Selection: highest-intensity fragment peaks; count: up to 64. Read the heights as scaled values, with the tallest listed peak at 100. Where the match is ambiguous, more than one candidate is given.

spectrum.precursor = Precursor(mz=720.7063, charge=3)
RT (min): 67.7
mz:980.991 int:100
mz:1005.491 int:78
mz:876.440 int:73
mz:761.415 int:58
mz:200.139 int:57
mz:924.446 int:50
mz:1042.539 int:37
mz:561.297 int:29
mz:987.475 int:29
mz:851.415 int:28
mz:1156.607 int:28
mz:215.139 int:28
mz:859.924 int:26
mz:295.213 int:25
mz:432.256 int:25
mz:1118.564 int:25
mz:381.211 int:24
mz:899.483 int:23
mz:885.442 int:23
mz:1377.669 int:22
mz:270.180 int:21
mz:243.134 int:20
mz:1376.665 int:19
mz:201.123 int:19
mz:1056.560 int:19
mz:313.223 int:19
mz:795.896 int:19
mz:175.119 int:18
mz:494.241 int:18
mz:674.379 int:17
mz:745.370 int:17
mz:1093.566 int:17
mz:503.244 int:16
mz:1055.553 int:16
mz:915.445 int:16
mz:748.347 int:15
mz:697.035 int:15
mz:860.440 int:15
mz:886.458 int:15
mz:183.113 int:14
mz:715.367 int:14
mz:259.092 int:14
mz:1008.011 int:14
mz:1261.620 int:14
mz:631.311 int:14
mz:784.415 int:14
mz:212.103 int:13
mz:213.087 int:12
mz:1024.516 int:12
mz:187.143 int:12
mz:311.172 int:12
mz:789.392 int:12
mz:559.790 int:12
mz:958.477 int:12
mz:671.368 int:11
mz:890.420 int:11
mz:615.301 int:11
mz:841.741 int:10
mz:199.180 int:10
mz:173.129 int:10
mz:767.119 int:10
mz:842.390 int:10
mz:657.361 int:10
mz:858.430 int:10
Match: AKLEQTLDE[+14.0157]LEDSLEREK
Probability: 90%
PTMs: methylation on E9; Chemical formula: C91H154N24O36; Mass error: +0.6 ppm; Share of listed intensity explained: 73%; Bond coverage: 14 of 17; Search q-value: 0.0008; Observed mass: 2159.097 Da; Residues whose order the peaks leave open: A1-K2, R16-K18
Peak identities: 432.256: y3, 561.297: y4, 674.379: y5, 761.415: y6, 381.211: y6²⁺, 876.440: y7, 1005.491: y8, 503.244: y8²⁺, 1118.564: y9, 559.790: y9²⁺, 1261.620: y10, 631.311: y10²⁺, 1376.665: y11, 745.370: y12²⁺, 795.896: y13²⁺, 859.924: y14²⁺, 924.446: y15²⁺, 980.991: y16²⁺, 200.139: b2, 313.223: b3, 671.368: b6, 899.483: b8, 1042.539: b9, 657.361: y5-NH3, 858.430: y7-H2O, 987.475: y8-H2O, 494.241: y8-H2O²⁺, 851.415: y14-NH3²⁺, 915.445: y15-H2O²⁺, 183.113: b2-NH3, 295.213: b3-H2O, 173.129: int(SL-CO), 187.143: int(TL-CO), 201.123: int(SL), 215.139: int(TL), 243.134: int(LE), 259.092: int(DE[+14.0157]), 1377.669: y11 iso1

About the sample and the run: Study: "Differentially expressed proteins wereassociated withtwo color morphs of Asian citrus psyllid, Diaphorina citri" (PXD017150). The material is from Diaphorina citri. The protease used was trypsin. MS instrument: Q Exactive.